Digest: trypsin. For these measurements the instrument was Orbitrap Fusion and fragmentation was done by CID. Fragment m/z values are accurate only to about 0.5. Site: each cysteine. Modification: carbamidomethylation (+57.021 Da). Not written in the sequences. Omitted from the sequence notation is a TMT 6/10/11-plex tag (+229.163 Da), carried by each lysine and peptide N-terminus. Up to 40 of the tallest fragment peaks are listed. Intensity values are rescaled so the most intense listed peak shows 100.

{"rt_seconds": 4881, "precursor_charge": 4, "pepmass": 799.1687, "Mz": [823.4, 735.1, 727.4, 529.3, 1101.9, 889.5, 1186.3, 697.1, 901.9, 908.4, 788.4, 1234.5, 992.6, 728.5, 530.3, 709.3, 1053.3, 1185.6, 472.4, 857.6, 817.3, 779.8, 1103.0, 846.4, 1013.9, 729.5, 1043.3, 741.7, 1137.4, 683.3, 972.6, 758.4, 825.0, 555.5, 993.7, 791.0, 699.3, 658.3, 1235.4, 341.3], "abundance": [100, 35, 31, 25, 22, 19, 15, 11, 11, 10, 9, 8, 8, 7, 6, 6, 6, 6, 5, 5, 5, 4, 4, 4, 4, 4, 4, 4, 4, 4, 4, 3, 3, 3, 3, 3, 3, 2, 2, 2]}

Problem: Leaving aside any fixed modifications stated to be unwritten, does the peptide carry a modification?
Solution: No, none.

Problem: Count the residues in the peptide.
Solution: 26 amino acid residues.

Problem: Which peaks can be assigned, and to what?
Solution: [(472.4, "y4"), (658.3, "y6"), (857.6, "y8"), (972.6, "y9"), (555.5, "y10^2+"), (697.1, "y13^2+"), (1053.3, "y17^2+"), (1101.9, "y18^2+"), (735.1, "y18^3+"), (1137.4, "y19^2+"), (1185.6, "y20^2+"), (1234.5, "y21^2+"), (823.4, "y21^3+"), (889.5, "y23^3+"), (529.3, "b3"), (727.4, "b5"), (992.6, "b8"), (901.9, "b13^2+"), (1043.3, "b16^2+"), (908.4, "b22^3+"), (341.3, "y3-18"), (709.3, "b5-18"), (530.3, "b3 M+1"), (728.5, "b5 M+1"), (993.7, "b8 M+1")]

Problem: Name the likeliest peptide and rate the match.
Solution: PSDPTPPAPPKEEGPEHDQAADLIAR (confidence 0.99)

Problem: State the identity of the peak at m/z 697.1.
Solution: You are looking at y13^2+ at m/z 697.1, which corresponds to the last 13 residues (GPEHDQAADLIAR), charge 2+.

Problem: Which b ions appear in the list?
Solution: b3, b5, b8, b13, b16 and b22.

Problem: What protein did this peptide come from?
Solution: Pre-mRNA-splicing factor cef-1 (PAPYR_7033, A0ABQ8UDV5), residues 508 to 533.

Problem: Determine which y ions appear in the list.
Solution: y4, y6, y8, y9, y10, y13, y17, y18, y19, y20, y21 and y23.